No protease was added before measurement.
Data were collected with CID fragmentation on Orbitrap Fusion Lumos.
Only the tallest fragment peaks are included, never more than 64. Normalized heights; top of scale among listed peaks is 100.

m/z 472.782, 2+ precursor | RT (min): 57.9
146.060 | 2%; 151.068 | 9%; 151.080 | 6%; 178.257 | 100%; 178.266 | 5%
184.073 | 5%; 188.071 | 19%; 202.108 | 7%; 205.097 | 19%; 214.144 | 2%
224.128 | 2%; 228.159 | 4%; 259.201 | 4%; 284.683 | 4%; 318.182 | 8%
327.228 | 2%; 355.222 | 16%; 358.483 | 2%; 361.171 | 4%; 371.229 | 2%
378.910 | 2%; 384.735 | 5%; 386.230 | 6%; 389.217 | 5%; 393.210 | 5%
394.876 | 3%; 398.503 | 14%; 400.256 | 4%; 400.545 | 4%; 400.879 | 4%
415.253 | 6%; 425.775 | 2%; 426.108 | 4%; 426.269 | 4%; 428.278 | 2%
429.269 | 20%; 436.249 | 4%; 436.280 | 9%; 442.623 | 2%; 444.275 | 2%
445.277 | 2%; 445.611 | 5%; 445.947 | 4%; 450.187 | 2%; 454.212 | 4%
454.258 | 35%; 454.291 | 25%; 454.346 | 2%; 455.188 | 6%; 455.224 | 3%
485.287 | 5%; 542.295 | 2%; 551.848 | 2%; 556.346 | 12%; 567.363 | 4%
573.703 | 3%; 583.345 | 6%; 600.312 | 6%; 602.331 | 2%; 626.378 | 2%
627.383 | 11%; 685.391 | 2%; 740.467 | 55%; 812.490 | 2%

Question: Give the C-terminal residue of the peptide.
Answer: The residue is tryptophan (W).

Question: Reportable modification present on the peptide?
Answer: No, nothing to report.

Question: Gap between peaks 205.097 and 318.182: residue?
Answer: Measured gap 113.085 versus residue mass 113.084: a match to leucine or isoleucine (L/I).

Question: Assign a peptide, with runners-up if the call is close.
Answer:
1. KTIGGVALW, probability 0.99

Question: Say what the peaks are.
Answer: y1 = 205.097; y2 = 318.182; y3 = 389.217; b4 = 400.256; b6 = 556.346; y6 = 602.331; b7 = 627.383; b8 = 740.467

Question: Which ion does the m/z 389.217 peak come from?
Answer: At m/z 389.217 the ion is y3, which denotes the last 3 residues (ALW), charge 1+.

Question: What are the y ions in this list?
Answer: y1, y2, y3 and y6.

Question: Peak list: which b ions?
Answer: b4, b6, b7 and b8.